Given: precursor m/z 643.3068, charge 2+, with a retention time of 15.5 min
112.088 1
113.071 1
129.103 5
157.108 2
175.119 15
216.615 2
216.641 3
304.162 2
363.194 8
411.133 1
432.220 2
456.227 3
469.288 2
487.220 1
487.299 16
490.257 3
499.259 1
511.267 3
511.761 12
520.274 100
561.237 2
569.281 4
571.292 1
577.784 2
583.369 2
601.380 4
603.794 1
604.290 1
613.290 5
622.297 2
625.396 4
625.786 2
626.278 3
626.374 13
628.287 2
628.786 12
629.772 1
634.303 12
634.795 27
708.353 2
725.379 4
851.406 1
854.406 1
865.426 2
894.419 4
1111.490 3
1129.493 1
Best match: MDKGEHRQER
Confidence in the match: confident, 99%
PTMs: none | Chemical formula: C50H84N20O18S | Backbone bonds with an ion: 7 of 9 | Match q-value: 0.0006 | Protein match: RNA-binding protein EWS (Ewsr1, Q61545) | Residues: 641-650 | Species: Mus musculus
Peaks accounted for: y1 at 175.119 | y2 at 304.162 | y3 at 432.220 | y5 at 725.379 | y5++ at 363.194 | y7++ at 456.227 | y8++ at 520.274 | y9++ at 577.784 | b5 at 561.237 | b7 at 854.406 | b9 at 1111.490 | y1-H2O at 157.108 | y4-NH3 at 571.292 | y5-NH3 at 708.353 | y7-NH3 at 894.419 | y8-H2O++ at 511.267 | y8-NH3++ at 511.761 | y9-NH3++ at 569.281 | p-H2O++ at 634.303 | p-NH3++ at 634.795 | immonium R-NH3 at 112.088

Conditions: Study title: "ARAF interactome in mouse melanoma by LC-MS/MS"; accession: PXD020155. The material is from Mus musculus. Sample details: strain: NRAS-mutated mouse melanoma cells; material: cultured melanoma cells; medium: HAM F-12 with 10% fetal bovine serum; extract: anti-ARAF immunoprecipitation, on-bead tryptic digest. The proteins underwent trypsin digestion. How were the spectra acquired? On Q Exactive HF-X, using HCD.